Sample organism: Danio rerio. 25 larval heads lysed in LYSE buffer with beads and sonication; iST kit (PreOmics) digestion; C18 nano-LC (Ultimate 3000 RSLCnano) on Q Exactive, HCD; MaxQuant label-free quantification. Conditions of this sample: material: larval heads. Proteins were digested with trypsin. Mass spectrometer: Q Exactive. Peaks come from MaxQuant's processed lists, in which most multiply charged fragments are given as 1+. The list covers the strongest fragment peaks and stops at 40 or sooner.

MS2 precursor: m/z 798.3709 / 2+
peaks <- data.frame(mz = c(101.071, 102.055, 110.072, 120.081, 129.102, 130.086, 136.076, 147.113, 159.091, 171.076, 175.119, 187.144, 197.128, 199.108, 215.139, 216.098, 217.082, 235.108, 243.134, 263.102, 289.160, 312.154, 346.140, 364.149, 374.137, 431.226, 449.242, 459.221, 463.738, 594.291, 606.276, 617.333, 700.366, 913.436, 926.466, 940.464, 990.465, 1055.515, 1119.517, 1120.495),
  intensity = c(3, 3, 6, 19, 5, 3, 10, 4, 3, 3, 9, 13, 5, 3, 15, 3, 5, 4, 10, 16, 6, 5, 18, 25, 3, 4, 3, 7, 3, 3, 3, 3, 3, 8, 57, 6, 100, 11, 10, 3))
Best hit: FDTLEPEM(ox)NTLGGR
Assignment confidence: 99%
PTMs: oxidation on M8
Formula: C67H106N18O25S
Error: -1.6 ppm
Explained intensity: 82%
Taxon: Danio rerio
Residues whose order the peaks leave open: F1-D2, P6-M8, N9-L11
Peak identities: 102.06 (immonium E), 120.08 (immonium F), 175.12 (y1), 187.14 (internal-TL-CO), 197.13 (internal-TL-H2O), 215.14 (internal-TL), 216.10 (internal-NT), 217.08 (internal-DT), 235.11 (a2), 243.13 (internal-LE), 263.10 (b2), 289.16 (y3), 346.14 (b3-H2O), 364.15 (b3), 374.14 (internal-PEM(ox)), 459.22 (b4-H2O), 606.28 (b5), 617.33 (y6), 926.47 (y9-CH4SO), 990.47 (y9), 1055.52 (y10-CH4SO), 1119.52 (y10)